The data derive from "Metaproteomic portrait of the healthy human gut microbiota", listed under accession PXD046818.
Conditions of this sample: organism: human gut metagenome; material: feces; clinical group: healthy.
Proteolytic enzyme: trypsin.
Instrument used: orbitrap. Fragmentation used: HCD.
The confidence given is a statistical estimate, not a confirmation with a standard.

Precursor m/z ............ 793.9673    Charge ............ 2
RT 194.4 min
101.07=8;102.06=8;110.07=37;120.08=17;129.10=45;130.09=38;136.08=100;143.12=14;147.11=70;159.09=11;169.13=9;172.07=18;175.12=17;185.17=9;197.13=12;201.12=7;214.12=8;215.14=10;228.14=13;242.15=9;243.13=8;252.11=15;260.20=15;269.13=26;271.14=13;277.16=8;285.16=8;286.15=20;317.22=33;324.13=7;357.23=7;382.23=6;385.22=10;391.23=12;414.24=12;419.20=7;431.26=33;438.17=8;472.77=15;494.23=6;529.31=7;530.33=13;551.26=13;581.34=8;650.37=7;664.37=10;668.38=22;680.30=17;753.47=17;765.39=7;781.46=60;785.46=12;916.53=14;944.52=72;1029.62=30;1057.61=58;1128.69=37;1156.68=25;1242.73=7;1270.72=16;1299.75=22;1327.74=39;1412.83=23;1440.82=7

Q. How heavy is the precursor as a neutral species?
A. 1585.920 Da, the result of (m/z minus 1.00728) times 2.

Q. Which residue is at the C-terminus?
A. Lysine, i.e. K.

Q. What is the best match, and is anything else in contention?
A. ERVPVSIYLVNGIK
Assignment confidence: 99%

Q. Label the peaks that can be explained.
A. a1 102.06; y1-H2O 129.10; y1-NH3 130.09; immonium Y 136.08; y1 147.11; int VP-CO 169.13; int NG 172.07; int VP 197.13; int SI 201.12; int VN 214.12; y2 260.20; b2-NH3 269.13; int VNG 271.14; int IY 277.16; int NGI 285.16; b2 286.15; y3 317.22; a3 357.23; b7-H2O(2+) 382.23; b3 385.22; b7(2+) 391.23; y4-NH3 414.24; y4 431.26; b8(2+) 472.77; b9(2+) 529.31; y5 530.33; b5 581.34; b6-H2O 650.37; b12(2+) 664.37; b6 668.38; a7 753.47; b7 781.46; prec-NH3(2+) 785.46; a8 916.53; b8 944.52; a9 1029.62; b9 1057.61; a10 1128.69; b10 1156.68; a11 1242.73; b11 1270.72; a12 1299.75; b12 1327.74; a13 1412.83; b13 1440.82